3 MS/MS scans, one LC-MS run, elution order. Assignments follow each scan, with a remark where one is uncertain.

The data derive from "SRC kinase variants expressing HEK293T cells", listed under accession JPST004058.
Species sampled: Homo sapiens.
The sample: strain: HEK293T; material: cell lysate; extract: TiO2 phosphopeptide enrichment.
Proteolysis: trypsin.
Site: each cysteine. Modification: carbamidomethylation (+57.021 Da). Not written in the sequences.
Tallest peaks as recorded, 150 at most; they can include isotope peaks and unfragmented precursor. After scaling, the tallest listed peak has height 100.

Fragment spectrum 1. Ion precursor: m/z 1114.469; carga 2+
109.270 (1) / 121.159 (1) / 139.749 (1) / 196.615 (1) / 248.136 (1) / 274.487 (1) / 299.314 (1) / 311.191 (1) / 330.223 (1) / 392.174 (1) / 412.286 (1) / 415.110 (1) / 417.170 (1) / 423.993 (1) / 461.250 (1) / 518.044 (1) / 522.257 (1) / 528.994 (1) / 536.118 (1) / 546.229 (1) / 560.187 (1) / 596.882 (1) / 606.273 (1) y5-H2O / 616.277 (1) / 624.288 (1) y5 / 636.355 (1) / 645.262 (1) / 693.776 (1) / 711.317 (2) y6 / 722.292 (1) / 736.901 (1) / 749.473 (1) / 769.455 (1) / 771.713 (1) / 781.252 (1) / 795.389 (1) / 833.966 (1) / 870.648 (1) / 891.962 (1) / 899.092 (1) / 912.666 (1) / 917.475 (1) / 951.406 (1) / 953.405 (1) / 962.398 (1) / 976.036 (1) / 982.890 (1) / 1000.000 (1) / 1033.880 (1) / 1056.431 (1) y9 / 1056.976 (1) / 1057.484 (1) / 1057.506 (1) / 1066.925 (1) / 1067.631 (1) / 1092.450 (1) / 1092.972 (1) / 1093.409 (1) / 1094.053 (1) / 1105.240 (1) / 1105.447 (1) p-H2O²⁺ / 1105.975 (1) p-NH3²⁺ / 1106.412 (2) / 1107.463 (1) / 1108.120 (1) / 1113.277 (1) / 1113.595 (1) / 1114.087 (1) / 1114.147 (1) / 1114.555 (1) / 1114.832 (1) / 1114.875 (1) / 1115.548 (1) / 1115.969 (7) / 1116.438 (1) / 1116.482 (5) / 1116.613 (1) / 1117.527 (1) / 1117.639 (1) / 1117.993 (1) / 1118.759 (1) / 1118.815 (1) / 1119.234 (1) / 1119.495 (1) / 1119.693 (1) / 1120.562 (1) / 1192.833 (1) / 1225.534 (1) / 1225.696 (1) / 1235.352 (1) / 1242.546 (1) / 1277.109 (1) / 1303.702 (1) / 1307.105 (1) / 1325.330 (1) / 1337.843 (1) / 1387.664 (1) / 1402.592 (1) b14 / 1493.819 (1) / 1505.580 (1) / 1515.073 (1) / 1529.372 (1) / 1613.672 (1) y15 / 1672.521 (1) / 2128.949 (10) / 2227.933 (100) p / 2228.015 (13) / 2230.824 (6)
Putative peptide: AVAEEDNGSIGEETDSS(+79.97)PGRK 50%; else AVAEEDNGSIGEETDS(+79.97)SPGRK 10%

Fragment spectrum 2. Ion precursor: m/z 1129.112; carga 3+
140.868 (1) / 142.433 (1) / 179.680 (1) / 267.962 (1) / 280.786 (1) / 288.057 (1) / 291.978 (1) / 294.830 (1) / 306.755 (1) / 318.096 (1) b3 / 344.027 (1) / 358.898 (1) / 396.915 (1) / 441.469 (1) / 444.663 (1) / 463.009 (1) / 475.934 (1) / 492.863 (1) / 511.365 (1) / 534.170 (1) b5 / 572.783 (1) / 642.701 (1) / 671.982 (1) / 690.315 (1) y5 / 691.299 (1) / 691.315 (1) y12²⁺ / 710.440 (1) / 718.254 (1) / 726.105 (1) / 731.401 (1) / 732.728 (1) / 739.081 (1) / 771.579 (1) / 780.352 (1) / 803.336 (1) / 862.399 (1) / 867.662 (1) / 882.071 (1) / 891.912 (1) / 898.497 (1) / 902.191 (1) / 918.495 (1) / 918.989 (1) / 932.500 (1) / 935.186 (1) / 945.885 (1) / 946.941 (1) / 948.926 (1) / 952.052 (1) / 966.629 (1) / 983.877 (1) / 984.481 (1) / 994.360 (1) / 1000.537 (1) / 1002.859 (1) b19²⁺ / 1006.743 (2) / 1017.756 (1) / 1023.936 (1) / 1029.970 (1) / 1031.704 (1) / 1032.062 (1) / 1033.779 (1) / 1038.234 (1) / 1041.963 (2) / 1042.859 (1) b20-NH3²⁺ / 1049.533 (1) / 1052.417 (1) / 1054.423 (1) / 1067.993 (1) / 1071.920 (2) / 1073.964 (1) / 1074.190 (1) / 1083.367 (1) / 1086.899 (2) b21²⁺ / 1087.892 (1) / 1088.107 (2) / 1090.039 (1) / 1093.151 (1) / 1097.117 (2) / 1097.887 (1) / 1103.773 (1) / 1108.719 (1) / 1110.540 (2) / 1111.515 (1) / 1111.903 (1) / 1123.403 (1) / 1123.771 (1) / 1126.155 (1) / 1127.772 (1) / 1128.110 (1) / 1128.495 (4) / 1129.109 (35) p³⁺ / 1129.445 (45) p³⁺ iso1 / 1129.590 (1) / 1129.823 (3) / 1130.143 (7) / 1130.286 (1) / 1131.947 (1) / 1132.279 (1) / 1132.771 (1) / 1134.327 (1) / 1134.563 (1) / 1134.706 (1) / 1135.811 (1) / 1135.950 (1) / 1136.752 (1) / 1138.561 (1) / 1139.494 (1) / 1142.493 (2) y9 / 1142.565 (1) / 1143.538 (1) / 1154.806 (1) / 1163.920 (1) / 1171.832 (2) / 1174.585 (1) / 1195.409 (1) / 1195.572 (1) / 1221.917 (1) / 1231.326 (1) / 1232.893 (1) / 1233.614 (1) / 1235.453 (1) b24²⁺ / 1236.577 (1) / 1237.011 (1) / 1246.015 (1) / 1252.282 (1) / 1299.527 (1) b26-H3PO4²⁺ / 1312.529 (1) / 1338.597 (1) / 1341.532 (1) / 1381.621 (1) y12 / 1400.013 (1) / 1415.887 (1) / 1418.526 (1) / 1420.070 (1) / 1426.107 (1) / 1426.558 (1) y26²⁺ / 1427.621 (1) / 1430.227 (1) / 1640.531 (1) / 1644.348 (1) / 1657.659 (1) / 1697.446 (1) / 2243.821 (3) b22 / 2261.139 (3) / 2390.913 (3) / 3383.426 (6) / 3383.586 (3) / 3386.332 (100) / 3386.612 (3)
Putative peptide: SDDESPS(+79.97)TSSGSSDADQRDPAAPEPEEQEER 10%; else SDDESPSTS(+79.97)SGSSDADQRDPAAPEPEEQEER 10%; else SDDESPSTSS(+79.97)GSSDADQRDPAAPEPEEQEER 10%; else SDDESPSTSSGS(+79.97)SDADQRDPAAPEPEEQEER 10%

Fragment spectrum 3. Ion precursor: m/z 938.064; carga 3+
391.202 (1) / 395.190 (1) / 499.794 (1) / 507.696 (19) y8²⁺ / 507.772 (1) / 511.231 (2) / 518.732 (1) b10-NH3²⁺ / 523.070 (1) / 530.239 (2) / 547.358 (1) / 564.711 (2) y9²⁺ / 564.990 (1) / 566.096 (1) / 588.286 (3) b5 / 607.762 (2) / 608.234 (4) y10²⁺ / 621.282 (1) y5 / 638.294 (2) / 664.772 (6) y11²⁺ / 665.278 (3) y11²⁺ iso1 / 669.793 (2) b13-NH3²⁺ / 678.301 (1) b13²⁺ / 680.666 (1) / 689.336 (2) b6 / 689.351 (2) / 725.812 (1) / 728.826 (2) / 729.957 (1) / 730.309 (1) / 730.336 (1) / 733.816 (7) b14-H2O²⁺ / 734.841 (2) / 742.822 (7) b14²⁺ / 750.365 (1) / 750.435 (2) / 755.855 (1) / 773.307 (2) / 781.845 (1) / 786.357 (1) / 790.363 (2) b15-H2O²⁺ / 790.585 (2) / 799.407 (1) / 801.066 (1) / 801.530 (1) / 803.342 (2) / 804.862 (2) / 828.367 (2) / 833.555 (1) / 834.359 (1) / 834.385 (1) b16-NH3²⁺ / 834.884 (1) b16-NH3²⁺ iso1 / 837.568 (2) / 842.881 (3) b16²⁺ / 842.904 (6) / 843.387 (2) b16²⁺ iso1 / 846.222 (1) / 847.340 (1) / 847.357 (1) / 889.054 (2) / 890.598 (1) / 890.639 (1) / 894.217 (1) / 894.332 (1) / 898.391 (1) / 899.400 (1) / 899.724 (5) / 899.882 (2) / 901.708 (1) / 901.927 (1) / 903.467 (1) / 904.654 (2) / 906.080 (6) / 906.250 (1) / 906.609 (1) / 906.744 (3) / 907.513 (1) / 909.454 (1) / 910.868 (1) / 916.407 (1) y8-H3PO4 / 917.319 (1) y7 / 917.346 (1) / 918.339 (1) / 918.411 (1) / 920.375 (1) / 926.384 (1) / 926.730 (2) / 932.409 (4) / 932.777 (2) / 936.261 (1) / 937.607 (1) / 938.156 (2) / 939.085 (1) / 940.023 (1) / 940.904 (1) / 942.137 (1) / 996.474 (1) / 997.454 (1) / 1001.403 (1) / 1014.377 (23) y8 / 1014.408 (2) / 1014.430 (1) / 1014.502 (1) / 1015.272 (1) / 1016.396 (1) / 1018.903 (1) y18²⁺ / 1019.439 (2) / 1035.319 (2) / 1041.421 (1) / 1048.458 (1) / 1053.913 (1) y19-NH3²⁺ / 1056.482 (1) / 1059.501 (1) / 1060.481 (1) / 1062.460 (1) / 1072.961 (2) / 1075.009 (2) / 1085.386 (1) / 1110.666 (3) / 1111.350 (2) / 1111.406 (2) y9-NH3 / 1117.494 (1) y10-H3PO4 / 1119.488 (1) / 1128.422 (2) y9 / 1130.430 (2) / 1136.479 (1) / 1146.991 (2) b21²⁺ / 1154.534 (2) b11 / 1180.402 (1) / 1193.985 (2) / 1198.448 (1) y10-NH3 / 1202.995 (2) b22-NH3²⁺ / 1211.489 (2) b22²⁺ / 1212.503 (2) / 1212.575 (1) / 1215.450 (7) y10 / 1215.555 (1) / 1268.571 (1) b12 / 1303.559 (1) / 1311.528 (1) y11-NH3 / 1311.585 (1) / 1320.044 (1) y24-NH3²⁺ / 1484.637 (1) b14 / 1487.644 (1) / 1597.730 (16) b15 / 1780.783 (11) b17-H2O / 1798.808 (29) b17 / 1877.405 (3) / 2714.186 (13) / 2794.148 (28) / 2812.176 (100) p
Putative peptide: RGPNYTSGYGTNSELSNPS(+79.97)ETESER 75%; else RGPNYTSGYGTNSELSNPSET(+79.97)ESER 5%; else RGPNYTSGYGTNSELSNPSETES(+79.97)ER 5%